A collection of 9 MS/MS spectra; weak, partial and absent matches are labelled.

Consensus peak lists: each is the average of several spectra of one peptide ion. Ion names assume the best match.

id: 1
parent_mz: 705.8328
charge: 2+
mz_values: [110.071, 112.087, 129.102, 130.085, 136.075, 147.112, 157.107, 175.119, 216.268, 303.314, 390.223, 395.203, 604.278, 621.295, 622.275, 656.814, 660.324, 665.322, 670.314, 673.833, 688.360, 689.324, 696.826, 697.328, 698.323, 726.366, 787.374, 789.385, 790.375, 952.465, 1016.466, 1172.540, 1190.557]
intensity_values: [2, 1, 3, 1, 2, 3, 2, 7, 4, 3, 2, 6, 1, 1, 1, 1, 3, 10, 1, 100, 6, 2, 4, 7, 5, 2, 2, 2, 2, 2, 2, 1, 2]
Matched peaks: 175.119 y1 +R; 395.203 y3 +GY; 621.295 y5 +PE; 789.385 y7 +PA; 622.275 b5; 790.375 b7 +PA; 1016.466 b9 +PE; 157.107 y1-H2O; 1190.557 y11-CH4SO; 726.366 b7-CH4SO; 952.465 b9-CH4SO; 1172.540 b11-CH4SO; 390.223 a3; 673.833 prec-CH4SO++; 696.826 prec-H2O++; 697.328 prec-NH3++; 112.087 immonium R-NH3; 136.075 immonium Y
Candidates, best first:
  RNFGM[Oxidation]PAPEGYR | 0.90
Modifications: oxidation on M5 | Formula: C61H91N19O18S | Calculated mass: 1409.6510 Da | Share of listed intensity explained: 76% | Residues the ladder does not order: R1-M5, P6-A7, P8-E9, G10-Y11

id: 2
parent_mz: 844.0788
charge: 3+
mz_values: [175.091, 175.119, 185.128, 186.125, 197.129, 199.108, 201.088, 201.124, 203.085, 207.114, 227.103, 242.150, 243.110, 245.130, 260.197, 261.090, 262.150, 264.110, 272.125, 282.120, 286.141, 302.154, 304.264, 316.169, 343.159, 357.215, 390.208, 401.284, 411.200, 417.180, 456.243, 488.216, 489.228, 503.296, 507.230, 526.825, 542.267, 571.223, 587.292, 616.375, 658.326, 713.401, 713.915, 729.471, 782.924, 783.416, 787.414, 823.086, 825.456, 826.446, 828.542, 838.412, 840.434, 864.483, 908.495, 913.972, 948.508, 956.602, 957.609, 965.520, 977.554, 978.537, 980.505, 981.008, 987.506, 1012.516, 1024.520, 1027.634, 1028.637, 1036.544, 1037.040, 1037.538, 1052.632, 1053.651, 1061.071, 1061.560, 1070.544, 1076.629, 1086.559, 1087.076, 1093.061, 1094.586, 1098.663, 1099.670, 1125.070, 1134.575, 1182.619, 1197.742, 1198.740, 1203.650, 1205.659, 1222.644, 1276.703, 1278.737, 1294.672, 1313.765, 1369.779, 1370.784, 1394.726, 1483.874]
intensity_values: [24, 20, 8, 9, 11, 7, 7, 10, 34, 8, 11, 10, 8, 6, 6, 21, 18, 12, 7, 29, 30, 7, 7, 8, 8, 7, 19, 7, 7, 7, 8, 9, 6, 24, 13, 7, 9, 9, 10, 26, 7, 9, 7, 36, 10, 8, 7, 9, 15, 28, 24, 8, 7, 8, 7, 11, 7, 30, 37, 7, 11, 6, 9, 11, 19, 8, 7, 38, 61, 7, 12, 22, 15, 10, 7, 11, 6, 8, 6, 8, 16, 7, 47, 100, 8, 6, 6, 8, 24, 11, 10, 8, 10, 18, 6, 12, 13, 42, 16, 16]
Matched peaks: 260.197 y2 +LK; 864.483 y6; 977.554 y7 +L; 1076.629 y8 +V; 1205.659 y9 +E; 1276.703 y10 +A; 1012.516 y17++; 1125.070 y20++ +PGA; 282.120 b3 +SGH; 507.230 b6 +PGA; 571.223 b12++; 980.505 y17-CH4SO++; 1093.061 y20-CH4SO++; 264.110 b3-H2O; 489.228 b6-H2O; 838.412 prec-NH3+++; 981.008 y17-CH4SO++ isotope
Candidates, best first:
  SGHPGAPM[Oxidation]GM[Oxidation]ADIAEVLWRDFLK | 0.90
Modifications: oxidation on M8 and oxidation on M10 | Formula: C112H172N30O33S2 | Calculated mass: 2529.2145 Da | Share of listed intensity explained: 13% | Residues the ladder does not order: S1-H3, P4-A6, P7-D12, W18-F21, L22-K23

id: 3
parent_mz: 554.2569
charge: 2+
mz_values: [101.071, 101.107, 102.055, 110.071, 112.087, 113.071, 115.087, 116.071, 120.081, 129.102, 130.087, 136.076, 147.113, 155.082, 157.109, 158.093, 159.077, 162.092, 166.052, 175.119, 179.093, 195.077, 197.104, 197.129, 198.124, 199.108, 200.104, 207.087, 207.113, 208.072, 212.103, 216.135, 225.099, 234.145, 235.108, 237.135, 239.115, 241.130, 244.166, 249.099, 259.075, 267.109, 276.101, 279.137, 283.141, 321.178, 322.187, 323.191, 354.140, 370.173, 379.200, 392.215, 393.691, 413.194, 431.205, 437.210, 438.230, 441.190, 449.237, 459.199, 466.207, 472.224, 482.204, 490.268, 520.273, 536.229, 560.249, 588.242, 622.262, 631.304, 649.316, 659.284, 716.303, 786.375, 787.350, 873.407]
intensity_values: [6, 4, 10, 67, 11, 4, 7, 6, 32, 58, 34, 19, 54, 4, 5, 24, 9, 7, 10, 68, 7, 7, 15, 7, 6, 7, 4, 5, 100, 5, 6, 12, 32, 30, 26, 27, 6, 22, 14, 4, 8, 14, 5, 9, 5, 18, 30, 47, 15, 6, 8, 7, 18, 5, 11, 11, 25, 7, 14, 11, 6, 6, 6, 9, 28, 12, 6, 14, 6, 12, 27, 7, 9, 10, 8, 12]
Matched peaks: 147.113 y1 +K; 234.145 y2 +S; 321.178 y3 +S; 392.215 y4 +A; 449.237 y5 +G; 520.273 y6 +A; 649.316 y7 +Q[Deamidated]; 786.375 y8 +H; 393.691 y8++; 873.407 y9 +S; 437.210 y9++; 235.108 b2 +SF; 459.199 b4 +SH; 588.242 b5 +Q[Deamidated]; 659.284 b6 +A; 716.303 b7 +G; 129.102 y1-H2O; 130.087 y1-NH3; 216.135 y2-H2O; 631.304 y7-H2O; 441.190 b4-H2O; 207.113 a2; 431.205 a4; 560.249 a5; 159.077 AS internal; 197.104 SH-CO internal; 200.104 AGA internal; 207.087 SH-H2O internal; 225.099 SH internal; 239.115 HQ[Deamidated]-CO internal; 267.109 HQ[Deamidated] internal; 354.140 SHQ[Deamidated] internal; 101.107 immonium K; 110.071 immonium H; 120.081 immonium F
Candidates, best first:
  SFSHQ[Deamidated]AGASSK | 0.99
Modifications: deamidation on Q5 | Formula: C46H70N14O18 | Calculated mass: 1106.4993 Da | Share of listed intensity explained: 60% | Residues the ladder does not order: S1-F2

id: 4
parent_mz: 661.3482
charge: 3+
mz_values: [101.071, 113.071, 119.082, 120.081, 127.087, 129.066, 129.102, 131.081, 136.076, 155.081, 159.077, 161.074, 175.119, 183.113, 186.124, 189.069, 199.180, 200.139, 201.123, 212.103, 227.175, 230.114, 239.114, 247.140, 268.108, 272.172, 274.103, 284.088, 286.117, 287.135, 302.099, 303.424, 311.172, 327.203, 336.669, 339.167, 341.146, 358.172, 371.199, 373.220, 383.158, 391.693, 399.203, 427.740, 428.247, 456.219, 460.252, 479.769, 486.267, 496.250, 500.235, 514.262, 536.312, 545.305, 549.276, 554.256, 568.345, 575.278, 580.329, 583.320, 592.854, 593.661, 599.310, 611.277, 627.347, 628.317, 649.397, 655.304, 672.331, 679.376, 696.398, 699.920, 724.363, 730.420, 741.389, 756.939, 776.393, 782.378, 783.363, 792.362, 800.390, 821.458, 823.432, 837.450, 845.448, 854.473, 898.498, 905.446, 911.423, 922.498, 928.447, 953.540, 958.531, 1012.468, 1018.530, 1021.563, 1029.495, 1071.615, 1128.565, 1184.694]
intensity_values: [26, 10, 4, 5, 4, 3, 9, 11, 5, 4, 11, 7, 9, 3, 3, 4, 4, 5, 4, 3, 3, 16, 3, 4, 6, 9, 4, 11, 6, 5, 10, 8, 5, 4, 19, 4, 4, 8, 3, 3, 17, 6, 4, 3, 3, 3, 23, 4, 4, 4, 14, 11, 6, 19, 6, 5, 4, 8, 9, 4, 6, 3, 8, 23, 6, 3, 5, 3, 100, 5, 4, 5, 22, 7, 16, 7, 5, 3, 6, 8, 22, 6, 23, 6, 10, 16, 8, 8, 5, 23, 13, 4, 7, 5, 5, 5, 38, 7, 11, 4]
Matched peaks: 175.119 y1 +R; 272.172 y2 +P; 373.220 y3 +T; 460.252 y4 +S; 575.278 y5 +D; 672.331 y6 +P; 336.669 y6++; 800.390 y7 +Q; 928.447 y8 +Q; 1029.495 y9 +T; 1128.565 y10 +V; 159.077 b2 +SA; 287.135 b3 +Q; 514.262 b6 +GGI; 627.347 b7 +I; 741.389 b8 +N; 854.473 b9 +I; 953.540 b10 +V; 655.304 y6-NH3; 782.378 y7-H2O; 783.363 y7-NH3; 391.693 y7-H2O++; 911.423 y8-NH3; 456.219 y8-NH3++; 1012.468 y9-NH3; 496.250 b6-H2O; 724.363 b8-NH3; 837.450 b9-NH3; 131.081 a2; 486.267 a6; 183.113 VT-H2O internal; 199.180 II-CO internal; 201.123 VT internal; 212.103 TQ-H2O internal; 227.175 II internal; 230.114 TQ internal; 327.203 NIV internal; 341.146 QPD internal; 358.172 TQQ internal; 428.247 NIVT internal; 101.071 immonium Q
Candidates, best first:
  SAQGGIINIVTQQPDSTPR | 0.99
Modifications: none | Formula: C83H140N26O30 | Calculated mass: 1981.0229 Da | Share of listed intensity explained: 54% | Residues the ladder does not order: S1-A2, G4-I6

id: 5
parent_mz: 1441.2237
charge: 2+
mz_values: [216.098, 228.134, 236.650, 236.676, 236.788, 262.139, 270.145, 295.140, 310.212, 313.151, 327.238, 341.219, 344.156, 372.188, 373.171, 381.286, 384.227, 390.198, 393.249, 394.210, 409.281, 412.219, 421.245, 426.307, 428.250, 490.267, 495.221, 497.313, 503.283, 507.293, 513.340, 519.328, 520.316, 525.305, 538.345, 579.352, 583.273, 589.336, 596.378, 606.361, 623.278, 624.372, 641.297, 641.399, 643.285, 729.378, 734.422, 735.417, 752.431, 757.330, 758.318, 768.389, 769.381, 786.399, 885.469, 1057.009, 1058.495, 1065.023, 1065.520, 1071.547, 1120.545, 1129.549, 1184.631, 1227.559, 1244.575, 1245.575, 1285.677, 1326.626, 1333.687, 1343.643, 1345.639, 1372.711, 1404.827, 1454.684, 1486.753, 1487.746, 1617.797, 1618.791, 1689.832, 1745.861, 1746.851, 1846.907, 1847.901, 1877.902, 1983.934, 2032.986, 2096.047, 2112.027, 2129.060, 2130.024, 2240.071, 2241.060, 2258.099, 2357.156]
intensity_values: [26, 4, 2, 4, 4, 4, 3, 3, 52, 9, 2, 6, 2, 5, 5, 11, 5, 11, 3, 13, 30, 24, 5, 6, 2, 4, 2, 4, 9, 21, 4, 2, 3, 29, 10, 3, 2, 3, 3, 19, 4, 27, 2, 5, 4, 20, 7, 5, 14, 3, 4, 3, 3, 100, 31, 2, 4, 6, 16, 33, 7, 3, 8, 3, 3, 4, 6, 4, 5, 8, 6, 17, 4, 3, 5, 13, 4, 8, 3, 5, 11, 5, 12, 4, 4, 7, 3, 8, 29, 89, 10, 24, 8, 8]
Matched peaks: 262.139 y2 +DK; 390.198 y3 +Q; 503.283 y4 +I; 729.378 y6 +PE; 786.399 y7 +G; 885.469 y8 +V; 1071.547 y9 +W; 1184.631 y10 +L; 1285.677 y11 +T; 1372.711 y12 +S; 1487.746 y13 +N[Deamidated]; 1618.791 y14 +M; 1689.832 y15 +A; 1746.851 y16 +G; 1847.901 y17 +T; 2032.986 y19 +GQ; 2130.024 y20 +P; 1065.520 y20++; 2258.099 y21 +Q; 1129.549 y21++; 2357.156 y22 +V; 1333.687 y25++ +PVL; 216.098 b2 +SQ; 313.151 b3 +P; 412.219 b4 +V; 525.305 b5 +L; 624.372 b6 +V; 752.431 b7 +Q; 2096.047 b20; 372.188 y3-H2O; 373.171 y3-NH3; 768.389 y7-H2O; 769.381 y7-NH3; 2112.027 y20-H2O; 1057.009 y20-NH3++; 2240.071 y21-H2O; 2241.060 y21-NH3; 1120.545 y21-H2O++; 295.140 b3-H2O; 394.210 b4-H2O; 507.293 b5-H2O; 606.361 b6-H2O; 734.422 b7-H2O; 384.227 a4; 497.313 a5; 596.378 a6; 228.134 VQ internal; 310.212 PVL internal; 341.219 LVQ internal; 344.156 GQTG internal; 409.281 PVLV internal; 583.273 PEIQD internal; 735.417 b7-H2O isotope
Candidates, best first:
  SQPVLVQPGQTGAMN[Deamidated]STLWVGPEIQDK | 0.99
Modifications: deamidation on N15 | Formula: C126H201N33O42S | Calculated mass: 2880.4328 Da | Share of listed intensity explained: 80% | Residues the ladder does not order: S1-Q2, G9-Q10, P22-E23, D26-K27

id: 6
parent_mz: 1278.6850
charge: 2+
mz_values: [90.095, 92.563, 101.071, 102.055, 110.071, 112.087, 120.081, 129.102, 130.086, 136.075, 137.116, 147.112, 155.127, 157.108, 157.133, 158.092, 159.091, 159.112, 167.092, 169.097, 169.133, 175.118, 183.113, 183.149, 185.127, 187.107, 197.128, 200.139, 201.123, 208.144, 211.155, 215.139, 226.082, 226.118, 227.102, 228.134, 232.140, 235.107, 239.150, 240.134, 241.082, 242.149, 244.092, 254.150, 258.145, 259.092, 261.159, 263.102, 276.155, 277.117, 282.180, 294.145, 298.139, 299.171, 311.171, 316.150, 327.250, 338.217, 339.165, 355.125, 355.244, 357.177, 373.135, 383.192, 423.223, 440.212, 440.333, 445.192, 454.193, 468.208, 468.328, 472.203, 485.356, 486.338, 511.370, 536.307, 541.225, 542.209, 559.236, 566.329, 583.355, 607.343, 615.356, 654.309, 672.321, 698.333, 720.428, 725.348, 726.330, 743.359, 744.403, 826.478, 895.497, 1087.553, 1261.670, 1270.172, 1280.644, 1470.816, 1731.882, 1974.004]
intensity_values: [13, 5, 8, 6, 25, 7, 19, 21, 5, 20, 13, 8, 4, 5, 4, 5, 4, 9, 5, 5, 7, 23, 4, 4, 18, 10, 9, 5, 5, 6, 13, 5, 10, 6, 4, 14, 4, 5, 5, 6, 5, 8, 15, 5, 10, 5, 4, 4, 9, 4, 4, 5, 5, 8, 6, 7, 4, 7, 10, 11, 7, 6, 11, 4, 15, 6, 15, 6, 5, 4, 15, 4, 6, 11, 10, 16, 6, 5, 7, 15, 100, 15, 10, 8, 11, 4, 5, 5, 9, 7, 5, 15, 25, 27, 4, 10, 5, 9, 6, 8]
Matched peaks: 175.118 y1 +R; 232.140 y2 +G; 615.356 y6; 744.403 y7 +E; 1974.004 y19; 355.244 b3 +RVV; 468.328 b4 +I; 583.355 b5 +N[Deamidated]; 826.478 b7 +KD; 1470.816 b13; 157.108 y1-H2O; 158.092 y1-NH3; 239.150 b2-NH3; 338.217 b3-NH3; 566.329 b5-NH3; 327.250 a3; 440.333 a4; 1270.172 prec-NH3++; 299.171 IQG internal; 101.071 immonium Q; 102.055 immonium E; 112.087 immonium R-NH3
Candidates, best first:
  RVVIN[Deamidated]KDTTTIIDGVGEEAAIQGR | 0.90
Modifications: deamidation on N5 | Formula: C108H186N32O39 | Calculated mass: 2555.3555 Da | Share of listed intensity explained: 31% | Residues the ladder does not order: R1-V3, K6-D7, T8-D13, G14-E17, A19-Q22

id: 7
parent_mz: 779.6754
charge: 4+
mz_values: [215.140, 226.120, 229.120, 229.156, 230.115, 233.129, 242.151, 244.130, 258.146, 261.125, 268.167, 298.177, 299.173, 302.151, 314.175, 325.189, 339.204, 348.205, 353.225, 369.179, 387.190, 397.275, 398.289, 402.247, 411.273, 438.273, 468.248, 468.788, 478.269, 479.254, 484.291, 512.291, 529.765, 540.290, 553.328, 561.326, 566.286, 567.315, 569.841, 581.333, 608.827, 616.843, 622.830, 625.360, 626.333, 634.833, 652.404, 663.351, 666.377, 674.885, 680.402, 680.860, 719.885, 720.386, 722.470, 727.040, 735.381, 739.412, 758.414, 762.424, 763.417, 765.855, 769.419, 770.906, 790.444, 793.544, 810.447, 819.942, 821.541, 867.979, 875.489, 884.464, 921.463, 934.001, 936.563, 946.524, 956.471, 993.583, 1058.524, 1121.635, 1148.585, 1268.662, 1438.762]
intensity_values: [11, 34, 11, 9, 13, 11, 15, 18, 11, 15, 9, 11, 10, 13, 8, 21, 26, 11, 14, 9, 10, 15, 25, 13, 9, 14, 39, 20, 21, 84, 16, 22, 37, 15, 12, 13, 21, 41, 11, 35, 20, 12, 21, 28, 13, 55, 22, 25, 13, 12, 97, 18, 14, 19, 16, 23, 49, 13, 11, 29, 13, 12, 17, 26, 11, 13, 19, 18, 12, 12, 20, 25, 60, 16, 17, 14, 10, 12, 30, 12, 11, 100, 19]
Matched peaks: 402.247 y4; 735.381 y7 +GFE; 921.463 y8 +W; 1058.524 y9 +H; 529.765 y9++; 1268.662 y11 +PI; 634.833 y11++; 1438.762 y13 +GI; 719.885 y13++; 769.419 y14++ +V; 819.942 y15++ +T; 884.464 y16++ +E; 934.001 y17++ +V; 398.289 b3 +RLK; 722.470 b6 +PLN; 821.541 b7 +V; 411.273 b7++; 936.563 b8 +N[Deamidated]; 468.788 b8++; 993.583 b9 +G; 1121.635 b10 +Q; 561.326 b10++; 625.360 b11++ +Q; 674.885 b12++ +V; 739.412 b13++ +E; 867.979 b16++ +TVG; 353.225 b6-NH3++; 616.843 b11-NH3++; 666.377 b12-NH3++; 793.544 a7; 229.120 VE internal; 258.146 TVG internal; 268.167 GIP internal; 325.189 PLN internal; 348.205 PIH internal; 387.190 ETVG internal; 720.386 y13++ isotope
Candidates, best first:
  RLKPLNVN[Deamidated]GQQVETVGIPIHWGFEGVAR | 0.99
Modifications: deamidation on N8 | Formula: C141H223N41O39 | Calculated mass: 3114.6727 Da | Share of listed intensity explained: 45% | Residues the ladder does not order: R1-K3, P4-N6, P18-I19, G22-E24, G25-R28

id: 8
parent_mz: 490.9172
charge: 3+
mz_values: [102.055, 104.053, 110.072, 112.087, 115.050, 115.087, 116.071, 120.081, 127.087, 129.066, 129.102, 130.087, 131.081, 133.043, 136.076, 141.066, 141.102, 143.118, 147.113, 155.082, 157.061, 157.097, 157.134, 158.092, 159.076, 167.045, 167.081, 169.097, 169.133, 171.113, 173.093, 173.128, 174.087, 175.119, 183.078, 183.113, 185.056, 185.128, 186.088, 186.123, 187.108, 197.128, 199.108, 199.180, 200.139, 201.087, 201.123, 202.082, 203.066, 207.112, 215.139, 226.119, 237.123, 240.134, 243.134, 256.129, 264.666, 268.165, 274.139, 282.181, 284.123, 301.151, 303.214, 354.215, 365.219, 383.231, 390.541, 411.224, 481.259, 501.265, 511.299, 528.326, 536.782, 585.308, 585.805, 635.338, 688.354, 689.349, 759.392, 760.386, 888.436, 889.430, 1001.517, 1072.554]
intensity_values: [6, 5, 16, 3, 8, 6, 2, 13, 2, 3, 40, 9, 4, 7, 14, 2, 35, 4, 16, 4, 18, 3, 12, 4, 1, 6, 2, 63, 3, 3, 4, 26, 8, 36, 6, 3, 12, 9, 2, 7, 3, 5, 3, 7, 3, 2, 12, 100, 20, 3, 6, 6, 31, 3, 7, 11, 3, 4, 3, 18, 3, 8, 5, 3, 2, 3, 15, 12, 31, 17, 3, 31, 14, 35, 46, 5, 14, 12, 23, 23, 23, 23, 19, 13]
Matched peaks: 175.119 y1 +R; 303.214 y2 +K; 528.326 y4 +PQ; 264.666 y4++; 688.354 y5 +C[Carbamidomethyl]; 759.392 y6 +A; 888.436 y7 +E; 1001.517 y8 +L; 501.265 y8++; 1072.554 y9 +A; 536.782 y9++; 585.308 y10++ +P; 390.541 y10+++; 203.066 b2 +SN[Deamidated]; 158.092 y1-NH3; 511.299 y4-NH3; 185.056 b2-H2O; 284.123 b3-H2O; 274.139 a3; 268.165 VPA internal; 282.181 PAL internal; 354.215 PQK internal; 411.224 PALE internal; 102.055 immonium E; 112.087 immonium R-NH3; 133.043 immonium C(cam); 585.805 y10++ isotope; 689.349 y5 isotope; 889.430 y7 isotope
Candidates, best first:
  SN[Deamidated]VPALEAC[Carbamidomethyl]PQKR | 0.99
Modifications: deamidation on N2 and carbamidomethylation on C9 | Formula: C61H103N19O21S | Calculated mass: 1469.7297 Da | Share of listed intensity explained: 40% | Residues the ladder does not order: S1-N2, P10-Q11

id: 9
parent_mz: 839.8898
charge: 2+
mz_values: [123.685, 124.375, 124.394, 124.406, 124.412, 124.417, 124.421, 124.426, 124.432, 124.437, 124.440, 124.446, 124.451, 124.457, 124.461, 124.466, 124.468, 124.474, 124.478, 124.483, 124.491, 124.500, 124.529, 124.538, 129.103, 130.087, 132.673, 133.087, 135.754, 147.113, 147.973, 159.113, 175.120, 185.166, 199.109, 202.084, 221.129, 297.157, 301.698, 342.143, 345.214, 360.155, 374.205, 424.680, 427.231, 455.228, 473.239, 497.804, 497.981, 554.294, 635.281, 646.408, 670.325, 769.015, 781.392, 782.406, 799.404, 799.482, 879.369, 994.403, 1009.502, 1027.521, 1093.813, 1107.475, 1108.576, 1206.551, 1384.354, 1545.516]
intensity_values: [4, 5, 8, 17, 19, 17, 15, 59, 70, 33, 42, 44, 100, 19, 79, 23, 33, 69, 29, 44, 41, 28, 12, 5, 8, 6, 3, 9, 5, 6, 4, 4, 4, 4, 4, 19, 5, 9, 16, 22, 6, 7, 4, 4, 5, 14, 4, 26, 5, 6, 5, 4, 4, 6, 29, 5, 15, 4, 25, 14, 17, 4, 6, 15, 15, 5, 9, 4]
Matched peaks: 147.113 y1 +K; 879.369 y7; 994.403 y8 +D; 1107.475 y9 +I; 1206.551 y10 +V; 202.084 b2 +SN; 360.155 b4 +TG; 473.239 b5 +L; 129.103 y1-H2O; 130.087 y1-NH3; 374.205 y4-H3PO4; 781.392 y7-H3PO4; 1009.502 y9-H3PO4; 1108.576 y10-H3PO4; 342.143 b4-H2O; 455.228 b5-H2O; 554.294 b6-H2O; 782.406 b8-H2O
Candidates, best first:
  SNTGLVIDPYFS[Phospho]GTK | 0.80
  SNTGLVIDPYFSGT[Phospho]K | 0.20

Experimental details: Derived from Escherichia coli. Fragmentation: HCD.